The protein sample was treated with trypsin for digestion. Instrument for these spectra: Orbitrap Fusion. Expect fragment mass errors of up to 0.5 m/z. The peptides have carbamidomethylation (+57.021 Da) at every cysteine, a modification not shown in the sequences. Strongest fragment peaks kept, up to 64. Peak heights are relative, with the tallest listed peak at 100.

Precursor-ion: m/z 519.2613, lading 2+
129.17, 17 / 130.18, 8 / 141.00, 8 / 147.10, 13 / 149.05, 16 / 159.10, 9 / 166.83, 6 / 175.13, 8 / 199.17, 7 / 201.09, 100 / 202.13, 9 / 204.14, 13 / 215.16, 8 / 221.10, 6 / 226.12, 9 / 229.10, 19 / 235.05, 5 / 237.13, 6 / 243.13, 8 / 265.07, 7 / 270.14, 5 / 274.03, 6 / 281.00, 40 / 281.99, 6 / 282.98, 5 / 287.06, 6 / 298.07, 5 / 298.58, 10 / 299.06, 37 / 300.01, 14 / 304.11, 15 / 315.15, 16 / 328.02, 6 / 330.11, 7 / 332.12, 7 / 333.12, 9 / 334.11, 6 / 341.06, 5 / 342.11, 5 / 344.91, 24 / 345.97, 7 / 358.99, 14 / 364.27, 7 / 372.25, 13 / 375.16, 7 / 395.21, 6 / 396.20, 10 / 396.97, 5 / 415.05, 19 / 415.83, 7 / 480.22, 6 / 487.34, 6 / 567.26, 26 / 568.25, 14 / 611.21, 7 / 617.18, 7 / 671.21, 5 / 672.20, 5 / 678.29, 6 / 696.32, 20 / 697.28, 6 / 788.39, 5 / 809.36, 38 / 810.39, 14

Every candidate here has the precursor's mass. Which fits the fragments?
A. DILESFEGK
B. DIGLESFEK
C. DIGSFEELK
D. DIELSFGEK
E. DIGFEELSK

Choose A, DILESFEGK. The matched b and y ions number 9 for A, 3 for B, 4 for C, 7 for D and 3 for E.

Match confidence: near certain, 99%
Annotated peaks: 147.10 y1 +K, 204.14 y2 +G, 333.12 y3 +E, 480.22 y4 +F, 567.26 y5 +S, 696.32 y6 +E, 809.36 y7 +L, 229.10 b2 +DI, 129.17 y1-H2O, 315.15 y3-H2O, 678.29 y6-H2O, 396.20 y7-H2O++, 201.09 a2, 697.28 y6 M+1, 810.39 y7 M+1